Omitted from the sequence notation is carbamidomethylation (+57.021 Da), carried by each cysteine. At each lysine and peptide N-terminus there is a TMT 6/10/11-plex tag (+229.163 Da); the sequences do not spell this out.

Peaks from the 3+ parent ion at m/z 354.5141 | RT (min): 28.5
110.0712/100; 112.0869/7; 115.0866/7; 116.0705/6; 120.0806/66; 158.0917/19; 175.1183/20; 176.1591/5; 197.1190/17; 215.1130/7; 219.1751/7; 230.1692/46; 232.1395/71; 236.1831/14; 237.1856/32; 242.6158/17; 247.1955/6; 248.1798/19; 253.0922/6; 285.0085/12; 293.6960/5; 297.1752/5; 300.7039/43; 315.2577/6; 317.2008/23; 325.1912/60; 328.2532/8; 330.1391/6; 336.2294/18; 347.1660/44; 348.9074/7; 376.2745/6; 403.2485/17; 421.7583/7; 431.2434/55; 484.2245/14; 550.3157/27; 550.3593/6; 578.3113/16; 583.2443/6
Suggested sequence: SNFHDGR
Match confidence: 0.99
Also possible: none in contention
Modifications: only the fixed ones | Calculated monoisotopic mass: 1060.5253 Da | Precursor error: -4.5 ppm | From protein: Formin-binding protein 1 (Fnbp1, Q80TY0) | Location: 115-121 | Species: Mus musculus | Observed mass: 1060.520 Da | Residues whose order the peaks leave open: none
Explained peaks: 110.0712 Imm-H, 112.0869 Imm-R-NH3, 120.0806 Imm-F, 158.0917 y1-NH3, 175.1183 y1, 215.1130 y2-NH3, 230.1692 whole tag, 232.1395 y2, 242.6158 y4++, 253.0922 int. HD, 317.2008 b1, 330.1391 y3-NH3, 347.1660 y3, 403.2485 a2, 431.2434 b2, 484.2245 y4, 550.3157 a3, 578.3113 b3

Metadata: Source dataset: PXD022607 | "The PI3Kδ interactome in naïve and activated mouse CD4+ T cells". Taxon: Mus musculus. Experimental condition: material: CD4+ T cell blasts; extract: streptavidin affinity purification; mixed: p110δ-AviTag vs control pull-down, unstimulated vs TCR-stimulated. The proteins underwent trypsin digestion. The instrument was Q Exactive Plus, and the fragmentation method was HCD.